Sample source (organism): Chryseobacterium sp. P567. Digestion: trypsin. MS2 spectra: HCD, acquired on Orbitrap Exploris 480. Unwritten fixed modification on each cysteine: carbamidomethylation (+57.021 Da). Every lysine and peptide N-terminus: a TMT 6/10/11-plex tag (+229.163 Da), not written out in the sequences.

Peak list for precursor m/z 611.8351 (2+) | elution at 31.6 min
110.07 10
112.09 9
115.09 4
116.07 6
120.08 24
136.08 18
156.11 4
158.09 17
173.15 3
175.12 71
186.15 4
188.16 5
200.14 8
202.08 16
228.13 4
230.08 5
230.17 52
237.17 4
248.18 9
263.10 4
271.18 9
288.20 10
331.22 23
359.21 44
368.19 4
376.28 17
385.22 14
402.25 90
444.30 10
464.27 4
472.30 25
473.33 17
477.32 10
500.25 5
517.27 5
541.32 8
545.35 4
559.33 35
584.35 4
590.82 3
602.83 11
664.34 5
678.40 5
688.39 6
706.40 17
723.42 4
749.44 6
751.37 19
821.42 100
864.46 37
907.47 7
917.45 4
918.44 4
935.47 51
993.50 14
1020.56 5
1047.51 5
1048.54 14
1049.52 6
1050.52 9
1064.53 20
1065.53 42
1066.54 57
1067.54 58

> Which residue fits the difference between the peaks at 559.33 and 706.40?
The spacing comes out at 147.07. That corresponds to phenylalanine (F), residue mass 147.07.

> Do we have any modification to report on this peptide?
Yes. To report: deamidation on N5.

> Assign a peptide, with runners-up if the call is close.
ELSFN[+0.9840]NLR
Est. probability: 99%

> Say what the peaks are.
175.12 is y1, 288.20 is y2, 402.25 is y3, 517.27 is y4, 664.34 is y5, 751.37 is y6, 864.46 is y7, 359.21 is b1, 472.30 is b2, 559.33 is b3, 706.40 is b4, 821.42 is b5, 935.47 is b6, 158.09 is y1-NH3, 271.18 is y2-NH3, 385.22 is y3-NH3, 500.25 is y4-NH3, 541.32 is b3-H2O, 688.39 is b4-H2O, 917.45 is b6-H2O, 918.44 is b6-NH3, 331.22 is a1, 444.30 is a2, 678.40 is a4, 907.47 is a6, 602.83 is parent-H2O++, 200.14 is internal-NL-CO, 228.13 is internal-NL, 230.08 is internal-N[+0.9840]N, 263.10 is internal-FN[+0.9840], 112.09 is immonium R-NH3, 120.08 is immonium F, 230.17 is tag ion

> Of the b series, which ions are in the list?
b1, b2, b3, b4, b5 and b6.

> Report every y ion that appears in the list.
y1, y2, y3, y4, y5, y6 and y7.

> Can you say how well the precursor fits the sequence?
Referenced to the computed m/z of 611.8351, the error is 0.0 ppm.